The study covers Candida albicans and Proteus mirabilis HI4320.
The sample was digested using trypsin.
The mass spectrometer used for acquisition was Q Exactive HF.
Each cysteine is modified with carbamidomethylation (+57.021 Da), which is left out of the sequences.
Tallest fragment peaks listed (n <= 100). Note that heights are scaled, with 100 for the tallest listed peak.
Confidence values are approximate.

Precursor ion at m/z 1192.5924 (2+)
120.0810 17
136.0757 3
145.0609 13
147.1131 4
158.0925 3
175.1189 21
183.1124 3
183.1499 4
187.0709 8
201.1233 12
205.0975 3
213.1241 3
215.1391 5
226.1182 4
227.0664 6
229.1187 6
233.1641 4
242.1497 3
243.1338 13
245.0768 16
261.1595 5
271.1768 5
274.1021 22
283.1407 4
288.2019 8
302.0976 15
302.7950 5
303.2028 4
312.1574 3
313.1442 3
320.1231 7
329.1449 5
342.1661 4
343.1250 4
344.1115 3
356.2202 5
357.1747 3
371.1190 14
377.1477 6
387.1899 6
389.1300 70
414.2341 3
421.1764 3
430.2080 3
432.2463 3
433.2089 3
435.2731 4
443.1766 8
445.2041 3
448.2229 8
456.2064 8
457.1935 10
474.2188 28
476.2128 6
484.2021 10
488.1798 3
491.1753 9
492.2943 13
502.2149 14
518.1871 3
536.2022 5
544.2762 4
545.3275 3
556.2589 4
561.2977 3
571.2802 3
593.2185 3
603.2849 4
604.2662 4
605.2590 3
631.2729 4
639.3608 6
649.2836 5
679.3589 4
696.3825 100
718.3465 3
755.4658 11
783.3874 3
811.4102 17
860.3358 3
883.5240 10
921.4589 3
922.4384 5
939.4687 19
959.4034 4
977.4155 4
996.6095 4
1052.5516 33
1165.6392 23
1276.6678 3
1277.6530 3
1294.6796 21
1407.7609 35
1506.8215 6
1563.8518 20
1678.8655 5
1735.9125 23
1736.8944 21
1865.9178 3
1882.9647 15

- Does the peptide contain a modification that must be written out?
  None.

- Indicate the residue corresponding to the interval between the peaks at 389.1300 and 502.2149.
  That is a gap of 113.0849, so it matches leucine or isoleucine (L/I) (residue mass 113.0841).

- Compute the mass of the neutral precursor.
  2383.170 Da, calculated as (m/z − 1.00728) × 2.

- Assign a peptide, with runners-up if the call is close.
  SGEDIFGDGVLEILQDGFGFLR - 99%

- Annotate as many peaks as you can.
  696.38: y6 | 389.13: b4 | 1407.76: y12 | 1052.55: y9 | 474.22: a5 | 1735.91: y16 | 1165.64: y10 | 274.10: b3 | 175.12: y1 | 1294.68: y11 | 1563.85: y14 | 939.47: y8 | 120.08: Imm-F | 811.41: y7 | 245.08: ED internal | 1882.96: y17 | 302.10: GED internal | 502.21: b5 | 371.12: b4-H2O | 492.29: y4 | 243.13: LE internal | 145.06: b2 | 201.12: DI-CO internal | 484.20: b5-H2O | 288.20: y2 | 187.07: GE internal | 320.12: FGD internal | 229.12: DI internal | 639.36: y5 | 1506.82: y13 | 227.07: ED-H2O internal | 377.15: FGDG internal | 649.28: b6 | 329.14: GDGV internal | 215.14: LE-CO internal | 922.44: y8-NH3 | 271.18: y2-NH3 | 356.22: LEI internal | 1678.87: y15 | 261.16: IF internal | 435.27: y3 | 631.27: b6-H2O | 679.36: y6-NH3 | 959.40: b10-H2O | 977.42: b10 | 233.16: IF-CO internal | 860.34: b9-H2O | 433.21: DIFG internal | 1276.67: y11-H2O | 921.46: y8-H2O | 205.10: FG internal | 158.09: y1-NH3 | 357.17: LQD internal | 1277.65: y11-NH3 | 242.15: LQ internal

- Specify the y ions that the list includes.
  y1, y2, y3, y4, y5, y6, y7, y8, y9, y10, y11, y12, y13, y14, y15, y16 and y17.

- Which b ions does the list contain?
  b2, b3, b4, b5, b6 and b10.

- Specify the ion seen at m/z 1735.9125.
  The peak at m/z 1735.9125 is the ion y16, which here means the last 16 residues (GDGVLEILQDGFGFLR), charge 1+.

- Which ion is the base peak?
  At m/z 696.3825 the ion is y6, which denotes the last 6 residues (GFGFLR), charge 1+.